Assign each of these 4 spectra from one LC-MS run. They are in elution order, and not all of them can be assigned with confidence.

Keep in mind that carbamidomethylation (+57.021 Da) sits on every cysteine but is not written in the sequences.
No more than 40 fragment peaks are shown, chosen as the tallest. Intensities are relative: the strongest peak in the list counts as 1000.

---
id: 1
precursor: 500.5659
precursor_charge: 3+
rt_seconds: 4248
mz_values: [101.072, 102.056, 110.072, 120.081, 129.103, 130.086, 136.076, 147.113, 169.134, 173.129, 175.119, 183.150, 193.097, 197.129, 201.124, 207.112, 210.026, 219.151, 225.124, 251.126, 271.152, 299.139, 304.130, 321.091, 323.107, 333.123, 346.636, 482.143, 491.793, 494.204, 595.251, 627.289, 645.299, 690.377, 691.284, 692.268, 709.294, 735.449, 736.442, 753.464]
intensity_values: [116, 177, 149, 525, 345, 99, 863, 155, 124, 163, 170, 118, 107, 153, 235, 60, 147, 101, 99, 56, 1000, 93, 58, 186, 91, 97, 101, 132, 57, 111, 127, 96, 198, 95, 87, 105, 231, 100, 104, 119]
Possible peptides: {"EGYQSLLNTDM[Oxidation]GR": 0.90}
Modified residues: oxidation on M11 | Monoisotopic mass: 1498.6722 Da | Measured neutral mass: 1498.676 Da
Identified fragments: 136.08 imm. Y; 709.29 y6; 645.30 y6-CH4SO; 102.06 a1; 175.12 y1; 595.25 y5; 101.07 imm. Q; 494.20 y4; 692.27 y6-NH3; 346.64 y6-NH3^2; 691.28 y6-H2O

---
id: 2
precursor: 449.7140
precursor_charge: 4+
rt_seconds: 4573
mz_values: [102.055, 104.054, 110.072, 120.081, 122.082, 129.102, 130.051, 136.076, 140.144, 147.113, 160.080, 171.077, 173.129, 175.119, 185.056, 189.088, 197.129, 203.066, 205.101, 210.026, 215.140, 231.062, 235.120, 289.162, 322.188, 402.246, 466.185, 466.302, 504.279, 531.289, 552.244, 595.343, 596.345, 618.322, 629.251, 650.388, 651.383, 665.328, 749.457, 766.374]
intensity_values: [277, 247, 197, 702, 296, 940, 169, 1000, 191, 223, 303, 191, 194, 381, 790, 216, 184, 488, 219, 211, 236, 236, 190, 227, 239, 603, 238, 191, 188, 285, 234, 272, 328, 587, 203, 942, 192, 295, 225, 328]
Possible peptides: {"DDPHACYSTVFDKLK": 0.80}
Measured neutral mass: 1794.827 Da
Identified fragments: 136.08 imm. Y; 650.39 y5; 129.10 y1-H2O; 120.08 imm. F; 203.07 a2; 466.19 internal PHAC; 231.06 b2; 749.46 y6; 147.11 y1; 629.25 internal PHACY; 110.07 imm. H; 504.28 internal FDKL

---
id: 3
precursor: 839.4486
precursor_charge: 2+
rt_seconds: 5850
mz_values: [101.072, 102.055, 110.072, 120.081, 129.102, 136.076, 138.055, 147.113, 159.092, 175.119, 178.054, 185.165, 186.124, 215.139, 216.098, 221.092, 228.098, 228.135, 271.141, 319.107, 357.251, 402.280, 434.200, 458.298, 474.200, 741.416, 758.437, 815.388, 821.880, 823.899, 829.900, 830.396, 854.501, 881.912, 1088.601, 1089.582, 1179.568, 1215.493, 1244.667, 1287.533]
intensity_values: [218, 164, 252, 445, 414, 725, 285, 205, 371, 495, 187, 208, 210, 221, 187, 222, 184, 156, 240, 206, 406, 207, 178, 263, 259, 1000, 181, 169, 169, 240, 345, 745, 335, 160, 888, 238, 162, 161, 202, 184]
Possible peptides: {"YGVNGVSFIPADTPLK": 0.99}
Modified residues: none | Monoisotopic mass: 1676.8774 Da | Measured neutral mass: 1676.883 Da
Identified fragments: 741.42 y7; 1088.60 y10; 136.08 imm. Y; 120.08 imm. F; 129.10 y1-H2O; 357.25 y3; 854.50 y8; 458.30 y4; 474.20 b5-NH3; 271.14 internal GVN; 221.09 b2; 147.11 y1; 434.20 b4

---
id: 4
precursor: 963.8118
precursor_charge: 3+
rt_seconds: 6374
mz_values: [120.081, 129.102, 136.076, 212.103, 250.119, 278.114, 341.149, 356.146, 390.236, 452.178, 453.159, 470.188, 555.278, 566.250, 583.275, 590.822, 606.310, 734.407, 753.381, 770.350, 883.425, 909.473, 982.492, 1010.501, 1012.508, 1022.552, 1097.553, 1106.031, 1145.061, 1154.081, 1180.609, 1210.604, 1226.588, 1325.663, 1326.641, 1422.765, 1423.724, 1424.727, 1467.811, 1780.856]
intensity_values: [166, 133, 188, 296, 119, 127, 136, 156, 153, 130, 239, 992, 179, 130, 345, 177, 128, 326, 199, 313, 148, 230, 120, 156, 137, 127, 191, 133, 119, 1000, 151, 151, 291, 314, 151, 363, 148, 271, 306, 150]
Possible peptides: {"NPEEIPWGSVGADIVVESTGVFTDKDK": 0.99}
Modified residues: none | Monoisotopic mass: 2888.4080 Da | Measured neutral mass: 2888.414 Da
Identified fragments: 1154.08 y22^2; 470.19 b4; 583.28 b5; 1325.66 y12; 212.10 b2; 1226.59 y11; 1424.73 y13; 453.16 b4-NH3; 909.47 y8; 753.38 y6; 1097.55 y10; 555.28 a5; 120.08 imm. F; 356.15 internal PEE; 1010.50 y9; 390.24 y3; 1210.60 y23^2; 1012.51 y20^2; 341.15 b3; 129.10 y1-H2O; 452.18 b4-H2O; 566.25 b5-NH3; 606.31 y5; 1145.06 y22-H2O^2

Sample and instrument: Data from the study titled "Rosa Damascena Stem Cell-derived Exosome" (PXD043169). This one is from Rosa x damascena. Proteomic profiling of exosomes derived from Rosa damascena stem cells. Exosome proteins were separated by SDS-PAGE and the gel was cut into molecular-weight fractions that were digested and analysed by LC-MS/MS. Conditions of this sample: material: stem cell-derived exosome; extract: SDS-PAGE in-gel tryptic digest. Proteins were cut into peptides with trypsin. The mass spectrometer was Q Exactive.